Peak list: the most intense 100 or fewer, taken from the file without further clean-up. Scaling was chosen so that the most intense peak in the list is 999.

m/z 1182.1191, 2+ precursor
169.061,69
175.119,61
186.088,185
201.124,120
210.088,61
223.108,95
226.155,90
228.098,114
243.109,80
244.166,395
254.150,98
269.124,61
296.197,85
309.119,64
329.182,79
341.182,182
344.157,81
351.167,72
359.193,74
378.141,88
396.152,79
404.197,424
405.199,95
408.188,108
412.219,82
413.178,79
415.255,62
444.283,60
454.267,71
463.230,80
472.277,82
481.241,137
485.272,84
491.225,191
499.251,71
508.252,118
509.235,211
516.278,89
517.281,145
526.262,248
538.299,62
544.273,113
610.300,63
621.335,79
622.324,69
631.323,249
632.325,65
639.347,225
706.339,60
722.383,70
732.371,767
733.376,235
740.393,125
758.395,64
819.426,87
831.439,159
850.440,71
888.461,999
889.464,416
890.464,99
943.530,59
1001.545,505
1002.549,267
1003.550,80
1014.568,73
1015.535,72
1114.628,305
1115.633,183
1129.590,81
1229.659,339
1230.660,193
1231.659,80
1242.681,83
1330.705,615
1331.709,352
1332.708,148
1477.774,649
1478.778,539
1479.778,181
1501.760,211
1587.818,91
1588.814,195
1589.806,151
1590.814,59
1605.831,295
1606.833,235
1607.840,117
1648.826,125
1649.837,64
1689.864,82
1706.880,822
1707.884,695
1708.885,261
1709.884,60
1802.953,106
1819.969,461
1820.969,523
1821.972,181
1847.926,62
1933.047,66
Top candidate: GQGTSILTQFTDIIGVTNLC(cam)PK
Confidence: confident, 99%
PTMs: carbamidomethylation on C20
Elemental formula: C103H171N27O34S
Monoisotopic mass: 2362.2202 Da
Error: +1.4 ppm
Bonds covered: 19 of 21
Measured neutral mass: 2362.224 Da
Fragment annotation: 244.166 (y2), 404.197 (y3), 517.281 (y4), 631.323 (y5), 732.371 (y6), 831.439 (y7), 888.461 (y8), 1001.545 (y9), 1114.628 (y10), 1229.659 (y11), 1330.705 (y12), 1477.774 (y13), 1605.831 (y14), 1706.880 (y15), 1819.969 (y16), 1933.047 (y17), 186.088 (b2), 243.109 (b3), 344.157 (b4), 544.273 (b6), 226.155 (y2-H2O), 1587.818 (y14-H2O), 1588.814 (y14-NH3), 1689.864 (y15-NH3), 1802.953 (y16-NH3), 169.061 (b2-NH3), 413.178 (b5-H2O), 526.262 (b6-H2O), 639.347 (b7-H2O), 740.393 (b8-H2O), 516.278 (a6), 201.124 (internal-SI), 329.182 (internal-TNL), 359.193 (internal-GTSI), 415.255 (internal-TSIL), 405.199 (y3 13C), 632.325 (y5 13C), 733.376 (y6 13C), 889.464 (y8 13C), 890.464 (y8 13C2), 1002.549 (y9 13C), 1003.550 (y9 13C2), 1115.633 (y10 13C), 1230.660 (y11 13C), 1231.659 (y11 13C2), 1331.709 (y12 13C), 1332.708 (y12 13C2), 1478.778 (y13 13C), 1479.778 (y13 13C2), 1589.806 (y14-NH3 13C), 1590.814 (y14-NH3 13C2), 1606.833 (y14 13C), 1607.840 (y14 13C2), 1707.884 (y15 13C), 1708.885 (y15 13C2), 1709.884 (y15 13C3), 1820.969 (y16 13C), 1821.972 (y16 13C2)

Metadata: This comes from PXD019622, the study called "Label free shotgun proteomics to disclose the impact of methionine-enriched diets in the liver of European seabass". This one is from Dicentrarchus labrax. Sample conditions: material: liver; time: 85 days of feeding. Digestion of the proteins employed trypsin. Mass spectrometer: Q Exactive.